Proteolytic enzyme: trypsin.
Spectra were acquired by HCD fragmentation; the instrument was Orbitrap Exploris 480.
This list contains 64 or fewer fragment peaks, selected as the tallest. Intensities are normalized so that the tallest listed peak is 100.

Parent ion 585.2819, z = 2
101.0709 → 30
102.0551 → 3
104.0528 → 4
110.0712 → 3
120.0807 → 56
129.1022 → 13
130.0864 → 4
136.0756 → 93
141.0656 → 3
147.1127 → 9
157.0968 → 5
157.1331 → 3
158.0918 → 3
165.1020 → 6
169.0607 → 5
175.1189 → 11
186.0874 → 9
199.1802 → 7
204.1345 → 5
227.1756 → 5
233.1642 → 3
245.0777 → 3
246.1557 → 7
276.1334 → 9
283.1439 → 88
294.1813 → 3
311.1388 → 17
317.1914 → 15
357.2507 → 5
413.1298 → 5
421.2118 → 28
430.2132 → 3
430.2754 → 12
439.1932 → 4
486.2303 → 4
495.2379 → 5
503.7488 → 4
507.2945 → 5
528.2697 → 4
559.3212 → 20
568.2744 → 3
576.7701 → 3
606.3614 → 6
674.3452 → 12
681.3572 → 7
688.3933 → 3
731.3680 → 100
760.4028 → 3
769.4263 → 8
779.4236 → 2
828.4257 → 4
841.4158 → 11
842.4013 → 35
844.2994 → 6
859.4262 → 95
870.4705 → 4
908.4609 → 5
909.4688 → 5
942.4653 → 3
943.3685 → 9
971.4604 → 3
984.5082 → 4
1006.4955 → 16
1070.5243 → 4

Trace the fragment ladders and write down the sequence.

The precursor at m/z 585.2819, charge 2+, has a neutral mass of 1168.549 Da.

y ladder (C-terminus first), start = water + proton (19.018):
y1 175.1189: +156.1011 = R
y2 246.1557: +71.0368 = A
y3 317.1914: +71.0357 = A
y4 430.2754: +113.0840 = L/I
y5 559.3212: +129.0458 = E
y6 674.3452: +115.0240 = D
y7 731.3680: +57.0228 = G
y8 859.4262: +128.0582 = Q
y9 1006.4955: +147.0693 = F
MH+ - last y ion: 163.06 = Y

b series from the N-terminal end, starting value H+ (1.007):
b2 311.1388: +310.1315 = a gap that could be F + Y
b3 439.1932: +128.0544 = Q

With a calculated mass of 1168.551 Da, YFQGDELAAR is the matched peptide. These steps cannot tell L from I.

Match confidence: 99%
Fragment ions: y1+ (175.1189), y2+ (246.1557), y3+ (317.1914), y4+ (430.2754), y5+ (559.3212), y6+ (674.3452), y7+ (731.3680), y8+ (859.4262), y8++ (430.2132), y9+ (1006.4955), y9++ (503.7488), b2+ (311.1388), b3+ (439.1932), y1-NH3+ (158.0918), y8-H2O+ (841.4158), y8-NH3+ (842.4013), y8-H2O++ (421.2118), y9-NH3++ (495.2379), a2+ (283.1439), precursor-NH3++ (576.7701), int(QG) (186.0874), int(DE) (245.0777), int(FQ) (276.1334), imm(Q) (101.0709), imm(E) (102.0551), imm(F) (120.0807), imm(Y) (136.0756)
Further peaks fit a co-eluting peptide: VGANFSYANVK/2 at m/z 585.31, with y1+ (147.1127), b2+ (157.0968), y6+ (681.3572), y7+ (828.4257), y8+ (942.4653), y10+ (1070.5243)